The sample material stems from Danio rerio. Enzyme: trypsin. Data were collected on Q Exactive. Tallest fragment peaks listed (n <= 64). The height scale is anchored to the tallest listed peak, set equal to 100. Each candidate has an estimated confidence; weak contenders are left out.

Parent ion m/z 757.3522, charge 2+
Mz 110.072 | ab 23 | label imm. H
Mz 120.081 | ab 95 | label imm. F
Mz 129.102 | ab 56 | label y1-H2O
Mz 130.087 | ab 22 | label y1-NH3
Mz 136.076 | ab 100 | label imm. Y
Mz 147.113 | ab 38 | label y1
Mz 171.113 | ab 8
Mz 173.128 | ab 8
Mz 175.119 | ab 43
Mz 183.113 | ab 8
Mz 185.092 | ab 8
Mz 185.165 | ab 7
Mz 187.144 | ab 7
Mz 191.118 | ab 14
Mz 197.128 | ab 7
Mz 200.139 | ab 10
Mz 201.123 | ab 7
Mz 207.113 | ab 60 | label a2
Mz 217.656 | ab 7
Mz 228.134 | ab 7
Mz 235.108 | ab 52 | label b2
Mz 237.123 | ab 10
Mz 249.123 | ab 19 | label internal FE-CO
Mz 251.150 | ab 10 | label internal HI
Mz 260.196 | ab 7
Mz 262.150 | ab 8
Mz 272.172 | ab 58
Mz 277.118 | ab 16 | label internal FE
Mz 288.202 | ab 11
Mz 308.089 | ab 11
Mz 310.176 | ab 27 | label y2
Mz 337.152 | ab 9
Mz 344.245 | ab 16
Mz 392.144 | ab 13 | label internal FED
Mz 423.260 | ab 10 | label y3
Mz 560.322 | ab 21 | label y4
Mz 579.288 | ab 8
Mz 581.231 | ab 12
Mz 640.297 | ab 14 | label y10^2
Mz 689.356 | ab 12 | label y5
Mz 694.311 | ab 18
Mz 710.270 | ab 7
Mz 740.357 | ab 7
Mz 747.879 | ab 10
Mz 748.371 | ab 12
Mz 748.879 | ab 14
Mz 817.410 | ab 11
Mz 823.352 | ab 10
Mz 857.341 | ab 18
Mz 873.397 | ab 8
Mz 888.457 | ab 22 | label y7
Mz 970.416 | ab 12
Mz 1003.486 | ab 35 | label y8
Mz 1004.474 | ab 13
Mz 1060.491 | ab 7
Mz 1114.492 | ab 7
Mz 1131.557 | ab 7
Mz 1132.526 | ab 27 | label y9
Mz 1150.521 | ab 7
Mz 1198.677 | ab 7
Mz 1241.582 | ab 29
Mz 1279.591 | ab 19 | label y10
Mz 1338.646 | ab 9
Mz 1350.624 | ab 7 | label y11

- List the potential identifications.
  YAFEDAQEHIYK
ID confidence: 0.99

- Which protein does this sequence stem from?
  Regulator of G-protein signaling 7a isoform X1 (rgs7a, A0AC58HMR7), residues 417 to 428; it is shared, with other genes numbering 1.

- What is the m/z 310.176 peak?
  Ion y2 is the peak at m/z 310.176: the last 2 residues (YK), charge 1+.

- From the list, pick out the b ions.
  b2.